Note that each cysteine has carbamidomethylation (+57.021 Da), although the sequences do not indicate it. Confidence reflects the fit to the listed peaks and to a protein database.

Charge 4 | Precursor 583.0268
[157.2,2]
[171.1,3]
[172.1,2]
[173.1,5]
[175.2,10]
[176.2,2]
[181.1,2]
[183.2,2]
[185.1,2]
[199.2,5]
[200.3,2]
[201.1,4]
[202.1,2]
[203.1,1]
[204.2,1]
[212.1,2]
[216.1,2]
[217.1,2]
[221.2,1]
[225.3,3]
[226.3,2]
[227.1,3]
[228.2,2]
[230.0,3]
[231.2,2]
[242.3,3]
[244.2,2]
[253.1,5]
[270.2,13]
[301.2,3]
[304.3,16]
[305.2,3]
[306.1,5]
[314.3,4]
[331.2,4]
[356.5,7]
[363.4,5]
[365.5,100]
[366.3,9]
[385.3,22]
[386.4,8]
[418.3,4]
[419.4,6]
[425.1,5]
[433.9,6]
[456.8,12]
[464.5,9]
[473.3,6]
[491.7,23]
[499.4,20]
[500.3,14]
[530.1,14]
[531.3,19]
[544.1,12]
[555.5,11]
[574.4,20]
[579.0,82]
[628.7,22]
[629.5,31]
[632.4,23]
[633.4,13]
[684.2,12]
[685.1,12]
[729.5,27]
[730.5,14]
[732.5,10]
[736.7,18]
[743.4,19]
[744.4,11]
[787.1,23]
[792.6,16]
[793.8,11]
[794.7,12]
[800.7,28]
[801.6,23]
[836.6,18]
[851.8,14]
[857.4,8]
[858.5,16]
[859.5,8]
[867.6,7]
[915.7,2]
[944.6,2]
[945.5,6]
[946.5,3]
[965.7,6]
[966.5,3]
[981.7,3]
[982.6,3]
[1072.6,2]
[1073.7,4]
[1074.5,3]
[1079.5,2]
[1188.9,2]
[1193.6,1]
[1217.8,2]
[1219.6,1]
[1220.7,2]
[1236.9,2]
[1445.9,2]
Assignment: RIN(deam)N(deam)EDNSQFKDHPTLNER
Confidence: 25%
Also possible: RIN(deam)NEDN(deam)SQFKDHPTLNER, 20%; RIN(deam)NEDNSQFKDHPTLN(deam)ER, 20%; RINN(deam)EDN(deam)SQFKDHPTLNER, 10%
Peak identities under the best match: 175.2 = y1 | 304.3 = y2 | 418.3 = y3 | 531.3 = y4 | 632.4 = y5 | 729.5 = y6 | 365.5 = y6(2+) | 433.9 = y7(2+) | 981.7 = y8 | 555.5 = y9(2+) | 736.7 = y12(2+) | 915.7 = y15(2+) | 270.2 = b2 | 385.3 = b3 | 858.5 = b7 | 945.5 = b8 | 473.3 = b8(2+) | 1073.7 = b9 | 1220.7 = b10 | 732.5 = b12(2+) | 157.2 = y1-H2O | 242.3 = a2 | 491.7 = y12(3+) or y8(2+) | 579.0 = precursor-H2O(4+) | 730.5 = y6+i | 859.5 = b7+i | 946.5 = b8+i | 1074.5 = b9+i

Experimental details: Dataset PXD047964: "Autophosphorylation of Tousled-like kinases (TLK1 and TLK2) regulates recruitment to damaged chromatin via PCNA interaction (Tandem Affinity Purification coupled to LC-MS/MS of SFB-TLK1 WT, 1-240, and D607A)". Sampled organism(s): Homo sapiens. The sample: strain: HEK293T; material: cells; treatment: tandem affinity purification with SFB-TLK1 bait; extract: streptavidin and S-protein affinity purified complexes. Protein cleavage by trypsin. Instrument | Orbitrap Fusion Lumos. Fragment tolerance: 0.5 m/z.